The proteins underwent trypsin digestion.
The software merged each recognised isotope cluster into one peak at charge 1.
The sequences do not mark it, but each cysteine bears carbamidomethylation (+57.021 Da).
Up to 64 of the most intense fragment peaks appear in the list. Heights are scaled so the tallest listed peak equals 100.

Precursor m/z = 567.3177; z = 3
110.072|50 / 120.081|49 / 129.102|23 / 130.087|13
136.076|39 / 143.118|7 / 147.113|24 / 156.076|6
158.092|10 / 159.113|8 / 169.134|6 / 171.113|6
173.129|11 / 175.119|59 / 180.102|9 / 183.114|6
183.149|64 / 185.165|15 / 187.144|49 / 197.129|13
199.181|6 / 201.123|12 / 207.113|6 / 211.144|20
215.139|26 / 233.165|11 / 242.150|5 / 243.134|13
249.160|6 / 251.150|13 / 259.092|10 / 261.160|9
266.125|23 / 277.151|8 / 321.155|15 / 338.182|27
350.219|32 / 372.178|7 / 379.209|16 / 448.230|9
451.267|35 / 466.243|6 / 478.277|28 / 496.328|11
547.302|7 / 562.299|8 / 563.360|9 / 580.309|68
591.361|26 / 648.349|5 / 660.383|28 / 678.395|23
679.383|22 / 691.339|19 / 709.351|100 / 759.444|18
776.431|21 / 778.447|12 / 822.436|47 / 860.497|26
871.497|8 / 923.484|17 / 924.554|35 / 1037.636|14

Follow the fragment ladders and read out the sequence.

Since the precursor at m/z 567.3177 has charge 3+, its neutral mass is 1698.931 Da.

y ions read from the C-terminal end; the starting point is water plus a proton (19.018):
y1 175.119: +156.101 = R
y2 338.182: +163.063 = Y
y3 451.267: +113.085 = L/I
y4 580.309: +129.042 = E
y5 709.351: +129.042 = E
y6 822.436: +113.085 = L/I
y7 923.484: +101.048 = T
Taking the last y ion from MH+ leaves 776.45 = a gap, not read here

Beginning at a proton (1.007), read the b ions from the N-terminus:
b? 350.219: +349.212 = a gap, not read here
b? 478.277: +128.058 = Q
b? 591.361: +113.084 = L/I
b? 678.395: +87.034 = S

b 678.395 plus y 923.484 differs from the neutral mass plus two protons by 99.07 = V

That gives <349.212>QLSVTLEELYR; these steps do not settle the rest. L stands for leucine or isoleucine, which have the same mass.

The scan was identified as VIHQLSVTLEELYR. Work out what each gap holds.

VIH accounts for the 349.212 gap (calc. 349.211).
Calculated mass 1698.930 Da; observed 1698.931 Da.

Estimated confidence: 0.99
Matched peaks:
ion	m/z
y5	709.351
y4	580.309
y1	175.119
immonium H	110.072
int. TL-CO	187.144
y6	822.436
immonium Y	136.076
y3	451.267
b3	350.219
b4	478.277
b6-H2O	660.383
y2	338.182
int. TL	215.139
b5	591.361
b8-H2O	860.497
int. HQ	266.125
b6	678.395
y5-H2O	691.339
b7-H2O	759.444
y7	923.484
int. IHQ	379.209
y2-NH3	321.155
a2	185.165
int. TL-H2O	197.129
int. LE	243.134
int. IH	251.150
int. LS	201.123
int. LS-CO	173.129
int. EE	259.092
y1-NH3	158.092
y4-H2O	562.299
int. LEE	372.178
int. HQLS	466.243
int. LS-H2O	183.114
int. QL	242.150